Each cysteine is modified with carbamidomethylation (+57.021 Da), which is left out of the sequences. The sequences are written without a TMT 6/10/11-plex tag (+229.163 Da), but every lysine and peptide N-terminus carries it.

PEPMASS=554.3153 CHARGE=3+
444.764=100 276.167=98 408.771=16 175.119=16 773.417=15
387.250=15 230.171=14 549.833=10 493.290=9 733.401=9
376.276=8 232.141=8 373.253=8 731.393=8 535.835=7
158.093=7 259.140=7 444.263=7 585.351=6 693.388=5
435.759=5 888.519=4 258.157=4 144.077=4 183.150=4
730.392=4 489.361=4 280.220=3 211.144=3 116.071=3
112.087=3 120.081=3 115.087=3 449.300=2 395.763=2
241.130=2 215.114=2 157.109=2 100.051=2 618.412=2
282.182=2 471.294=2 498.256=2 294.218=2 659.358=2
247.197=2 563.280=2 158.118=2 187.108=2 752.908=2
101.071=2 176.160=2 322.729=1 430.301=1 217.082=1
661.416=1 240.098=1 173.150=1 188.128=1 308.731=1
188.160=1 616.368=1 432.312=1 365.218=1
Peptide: KGEDPLATDTR
Est. probability: 0.99
Calculated monoisotopic mass: 1659.9197 Da | Precursor error: +2.6 ppm | Explained intensity: 72% | Stretches of unproven order: T8-D9
Assignments:
444.764=100(b4^2) 276.167=98(y2) 408.771=16(unknown) 175.119=16(y1) 773.417=15(y7)
387.250=15(b3^2) 230.171=14(whole tag) 549.833=10(b6^2) 493.290=9(b5^2) 733.401=9(unknown)
376.276=8(unknown) 232.141=8(unknown) 373.253=8(unknown) 731.393=8(unknown) 535.835=7(unknown)
158.093=7(y1-NH3) 259.140=7(y2-NH3) 444.263=7(unknown) 585.351=6(b7^2) 693.388=5(b9^2)
435.759=5(b4-H2O^2) 888.519=4(b4) 258.157=4(y2-H2O) 144.077=4(unknown) 183.150=4(PL-CO internal)
730.392=4(unknown) 489.361=4(unknown) 280.220=3(unknown) 211.144=3(PL internal) 116.071=3(unknown)
112.087=3(imm(R-NH3)) 120.081=3(unknown) 115.087=3(unknown) 449.300=2(unknown) 395.763=2(unknown)
241.130=2(unknown) 215.114=2(unknown) 157.109=2(y1-H2O) 100.051=2(unknown) 618.412=2(unknown)
282.182=2(PLA internal) 471.294=2(unknown) 498.256=2(PLATD internal) 294.218=2(b1^2) 659.358=2(unknown)
247.197=2(unknown) 563.280=2(y5) 158.118=2(unknown) 187.108=2(unknown) 752.908=2(unknown)
101.071=2(unknown) 176.160=2(unknown) 322.729=1(b2^2) 430.301=1(unknown) 217.082=1(TD internal)
661.416=1(unknown) 240.098=1(unknown) 173.150=1(unknown) 188.128=1(unknown) 308.731=1(unknown)
188.160=1(unknown) 616.368=1(unknown) 432.312=1(unknown) 365.218=1(unknown)

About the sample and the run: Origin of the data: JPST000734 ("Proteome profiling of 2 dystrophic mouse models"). Organism: Mus musculus. Sample details: strain: C57BL/6 background; material: tibialis anterior muscle; health: mixed: healthy and Duchenne muscular dystrophy models; time: 16 weeks of age; multiplexed genotypes: wild type, mdx, mdx52 (3 mice each); fraction: IEF fraction 47. Enzyme: trypsin. Note that the data were acquired on Q Exactive with HCD fragmentation.